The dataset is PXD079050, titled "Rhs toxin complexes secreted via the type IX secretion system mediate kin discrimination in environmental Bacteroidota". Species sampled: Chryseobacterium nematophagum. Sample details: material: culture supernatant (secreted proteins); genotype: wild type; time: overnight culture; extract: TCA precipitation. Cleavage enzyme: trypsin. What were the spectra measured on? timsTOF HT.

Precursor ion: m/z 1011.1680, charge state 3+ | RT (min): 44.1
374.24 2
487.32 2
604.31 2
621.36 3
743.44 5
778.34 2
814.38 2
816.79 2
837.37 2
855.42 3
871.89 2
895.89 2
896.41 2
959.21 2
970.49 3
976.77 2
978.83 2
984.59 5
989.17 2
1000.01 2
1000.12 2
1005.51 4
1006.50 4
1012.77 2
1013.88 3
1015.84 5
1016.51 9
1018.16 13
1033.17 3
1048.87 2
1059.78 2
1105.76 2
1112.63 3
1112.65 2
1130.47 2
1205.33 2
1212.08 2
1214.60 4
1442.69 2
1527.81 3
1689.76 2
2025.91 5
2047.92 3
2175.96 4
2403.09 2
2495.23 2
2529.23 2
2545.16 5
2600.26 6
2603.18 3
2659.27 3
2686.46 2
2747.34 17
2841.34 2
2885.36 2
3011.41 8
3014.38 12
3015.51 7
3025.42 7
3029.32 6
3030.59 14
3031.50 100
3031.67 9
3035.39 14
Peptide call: NGIFATNEWKNDNGQTEQGALQQLNIK
Est. probability: 99%
Modifications: none
Chemical formula: C130H203N39O45
Error: +0.9 ppm
Matched intensity: 20%
Bond coverage: 15 of 26
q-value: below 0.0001
Neutral mass: 3030.482 Da
Order not fixed by the main ion series: N1-I3, N7-W9, K10-N13, G14-Q15, G19-A20, N25-I26
Peak annotations: y3 = 374.24 | y4 = 487.32 | y6 = 743.44 | y9 = 984.59 | y10 = 1112.65 | y14 = 1527.81 | y18++ = 1000.01 | y21++ = 1214.60 | y22 = 2529.23 | y23 = 2600.26 | y24 = 2747.34 | b6 = 604.31 | b15 = 1689.76 | b16++ = 895.89 | b18 = 2047.92 | b20 = 2175.96 | b23 = 2545.16 | b26 = 2885.36